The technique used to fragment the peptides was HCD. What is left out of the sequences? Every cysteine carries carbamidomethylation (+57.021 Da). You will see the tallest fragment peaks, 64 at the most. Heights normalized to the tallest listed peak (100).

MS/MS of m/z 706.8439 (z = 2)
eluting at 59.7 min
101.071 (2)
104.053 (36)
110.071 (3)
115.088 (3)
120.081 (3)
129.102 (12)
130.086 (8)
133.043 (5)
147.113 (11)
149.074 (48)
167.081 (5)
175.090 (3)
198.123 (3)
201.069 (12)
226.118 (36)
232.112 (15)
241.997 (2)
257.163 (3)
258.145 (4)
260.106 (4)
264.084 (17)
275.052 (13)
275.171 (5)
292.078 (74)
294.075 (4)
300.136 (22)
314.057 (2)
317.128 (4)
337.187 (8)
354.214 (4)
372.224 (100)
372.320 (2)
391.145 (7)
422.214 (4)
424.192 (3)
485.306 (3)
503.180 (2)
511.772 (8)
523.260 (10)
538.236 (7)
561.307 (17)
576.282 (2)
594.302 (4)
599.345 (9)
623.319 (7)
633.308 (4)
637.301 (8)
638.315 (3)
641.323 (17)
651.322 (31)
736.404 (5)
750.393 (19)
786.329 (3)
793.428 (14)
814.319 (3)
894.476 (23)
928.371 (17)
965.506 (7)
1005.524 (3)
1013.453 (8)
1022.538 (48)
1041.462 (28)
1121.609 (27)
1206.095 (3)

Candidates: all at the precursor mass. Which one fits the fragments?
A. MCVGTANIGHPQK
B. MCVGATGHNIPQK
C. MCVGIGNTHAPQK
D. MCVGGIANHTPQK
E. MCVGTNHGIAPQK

B, sequence MCVGATGHNIPQK.

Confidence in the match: 99%
Labelled peaks: 372.224 -> y_3+, 292.078 -> b_2+, 1022.538 -> y_10+, 104.053 -> immonium M, 226.118 -> int. PQ, 1041.462 -> b_10+, 1121.609 -> y_11+, 894.476 -> y_8+, 264.084 -> a_2+, 561.307 -> y_11++, 641.323 -> y_12++, 928.371 -> b_9+, 232.112 -> int. CV-CO, 793.428 -> y_7+, 129.102 -> y_1-H2O+, 147.113 -> y_1+, 599.345 -> y_5+, 130.086 -> y_1-NH3+, 511.772 -> y_10++, 965.506 -> y_9+, 391.145 -> b_3+, 275.171 -> y_2+, 736.404 -> y_6+, 133.043 -> immonium C(cam), 260.106 -> int. CV, 258.145 -> y_2-NH3+, 317.128 -> int. CVG, 354.214 -> y_3-H2O+, 422.214 -> int. GHNI, 485.306 -> y_4+, 198.123 -> int. PQ-CO, 257.163 -> y_2-H2O+, 1005.524 -> y_10-NH3+, 814.319 -> b_8+, 110.071 -> immonium H, 101.071 -> immonium Q